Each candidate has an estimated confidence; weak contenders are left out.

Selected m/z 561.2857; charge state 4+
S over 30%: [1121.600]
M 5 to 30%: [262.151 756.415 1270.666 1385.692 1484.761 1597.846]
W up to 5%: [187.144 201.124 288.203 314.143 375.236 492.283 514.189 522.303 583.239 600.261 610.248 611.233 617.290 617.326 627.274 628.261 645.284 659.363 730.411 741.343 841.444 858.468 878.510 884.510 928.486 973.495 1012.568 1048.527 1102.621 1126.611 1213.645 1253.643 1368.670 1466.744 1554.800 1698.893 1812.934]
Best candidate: LSDNNTIVDGSNQKPHFSIR (99%)
PTMs: none
Chemical formula: C95H152N30O33
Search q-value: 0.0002
From protein: Midasin (MDN1, Q12019)
Residues: 943-962
Taxon: Saccharomyces cerevisiae
Observed mass: 2241.114 Da
Order not fixed by the main ion series: L1-S2, D3-N4, I19-R20
Explained peaks: 201.12: b2; 288.20: y2; 375.24: y3; 522.30: y4; 617.29: a6; 627.27: b6-18; 628.26: b6-17; 645.28: b6; 659.36: y5; 741.34: b7-17; 756.42: y6; 841.44: y15-17^2; 884.51: y7; 1012.57: y8; 1126.61: y9; 1213.65: y10; 1253.64: y11-17; 1270.67: y11; 1368.67: y12-17; 1385.69: y12; 1466.74: y13-18; 1484.76: y13; 1597.85: y14; 1698.89: y15; 1812.93: y16

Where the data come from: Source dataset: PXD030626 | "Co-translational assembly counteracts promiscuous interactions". Taxon: Saccharomyces cerevisiae. The sample: material: affinity pull-down eluate. The proteins had been digested by trypsin. Recorded on Orbitrap Fusion Lumos. These are deconvoluted peaks, so an ion of higher charge, the precursor included, can appear at its 1+ m/z.